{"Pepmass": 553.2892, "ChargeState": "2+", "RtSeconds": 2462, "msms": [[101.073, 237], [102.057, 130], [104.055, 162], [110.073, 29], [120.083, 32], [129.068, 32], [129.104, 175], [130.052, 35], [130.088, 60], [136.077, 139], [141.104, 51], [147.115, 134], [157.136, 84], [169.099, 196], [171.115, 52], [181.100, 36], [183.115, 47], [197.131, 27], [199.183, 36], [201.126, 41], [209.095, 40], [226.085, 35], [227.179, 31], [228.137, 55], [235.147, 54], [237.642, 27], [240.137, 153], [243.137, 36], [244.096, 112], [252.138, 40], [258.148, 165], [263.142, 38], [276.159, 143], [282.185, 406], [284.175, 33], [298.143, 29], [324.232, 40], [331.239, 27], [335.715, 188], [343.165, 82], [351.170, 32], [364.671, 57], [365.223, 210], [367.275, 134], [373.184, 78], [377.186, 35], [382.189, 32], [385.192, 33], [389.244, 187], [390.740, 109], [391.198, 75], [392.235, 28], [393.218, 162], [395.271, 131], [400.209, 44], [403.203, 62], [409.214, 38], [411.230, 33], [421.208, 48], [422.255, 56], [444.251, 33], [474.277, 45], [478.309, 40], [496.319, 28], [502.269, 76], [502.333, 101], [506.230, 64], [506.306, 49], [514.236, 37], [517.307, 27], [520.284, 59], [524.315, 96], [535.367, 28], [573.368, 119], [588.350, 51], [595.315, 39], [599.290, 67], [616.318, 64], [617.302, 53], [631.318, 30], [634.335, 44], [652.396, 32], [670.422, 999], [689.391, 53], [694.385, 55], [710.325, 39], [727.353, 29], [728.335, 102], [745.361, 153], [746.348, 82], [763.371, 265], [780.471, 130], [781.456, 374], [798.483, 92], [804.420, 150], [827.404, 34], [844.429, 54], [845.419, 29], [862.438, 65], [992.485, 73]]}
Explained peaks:
147.115 y1 +K
331.239 y3 +LA
517.307 y5 +AD
689.391 y7 +TA
804.420 y8 +N[+0.9840]
992.485 y10 +GM
171.115 b2 +LG
129.104 y1-H2O
130.088 y1-NH3
201.126 y2-NH3
104.055 imm(M)
Top hit: LGMN[+0.9840]TAADLAK, 90%
Modifications: deamidation on N4
Molecular formula: C46H80N12O17S
Mass error: +13.9 ppm
Intensity explained: 11%
Backbone bonds with an ion: 7 of 10
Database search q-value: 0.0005

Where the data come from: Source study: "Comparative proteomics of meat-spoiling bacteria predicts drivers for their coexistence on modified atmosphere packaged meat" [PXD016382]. Sample conditions: material: bacterial cells; medium: meat simulation medium; time: exponential growth phase. Digested with trypsin. Fragment spectra were generated by HCD and measured on Q Exactive HF-X.